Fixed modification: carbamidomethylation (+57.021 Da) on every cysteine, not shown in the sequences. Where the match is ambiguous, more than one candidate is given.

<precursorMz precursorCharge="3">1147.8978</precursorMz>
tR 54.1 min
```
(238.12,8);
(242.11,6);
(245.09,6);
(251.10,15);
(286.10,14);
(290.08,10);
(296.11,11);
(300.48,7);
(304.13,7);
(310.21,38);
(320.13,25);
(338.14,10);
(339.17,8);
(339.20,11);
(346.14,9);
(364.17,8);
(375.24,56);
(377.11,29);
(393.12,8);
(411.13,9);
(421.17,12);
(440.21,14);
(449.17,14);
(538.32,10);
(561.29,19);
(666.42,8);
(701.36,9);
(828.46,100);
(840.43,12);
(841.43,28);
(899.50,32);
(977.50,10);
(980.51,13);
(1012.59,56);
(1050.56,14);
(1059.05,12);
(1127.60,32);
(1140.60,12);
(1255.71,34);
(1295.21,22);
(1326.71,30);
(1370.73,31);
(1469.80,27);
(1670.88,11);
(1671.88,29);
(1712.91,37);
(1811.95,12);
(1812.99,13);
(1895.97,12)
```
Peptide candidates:
  SYSECYPVLLDGVM[Oxidation]VGWVDKDLAPGIADSLR - 90%
Elemental formula: C153H237N37O49S2 | Calculated monoisotopic mass: 3440.6632 Da | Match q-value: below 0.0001 | Protein match: DNA-directed RNA polymerase I subunit RPA2 (POLR1B, Q9H9Y6) | Position in protein: 549-579 | Precursor neutral mass: 3440.672 Da
Peak labels: 375.24 [y3], 561.29 [y5], 828.46 [y8], 899.50 [y9], 1012.59 [y10], 1127.60 [y11], 1255.71 [y12], 1370.73 [y13], 1469.80 [y14], 1712.91 [y16], 1811.95 [y17], 1326.71 [y25(2+)], 251.10 [b2], 338.14 [b3], 320.13 [b3-H2O], 449.17 [b4-H2O], 304.13 [int(GVM[Oxidation])], 310.21 [int(PVL)], 339.20 [int(LAPG)], 377.11 [int(SEC)], 538.32 [int(PVLLD)]

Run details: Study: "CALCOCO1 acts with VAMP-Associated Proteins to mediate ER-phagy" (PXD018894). The origin of the sample is Homo sapiens. Recorded for this sample: strain: Flp-In T-REx HEK293; material: cell lysate; genotype: stable expression of EGFP-CALCOCO1; treatment: bait: EGFP-CALCOCO1; extract: GFP immunoprecipitate. Digestion of the proteins employed trypsin. Run on Q Exactive, fragmented with HCD.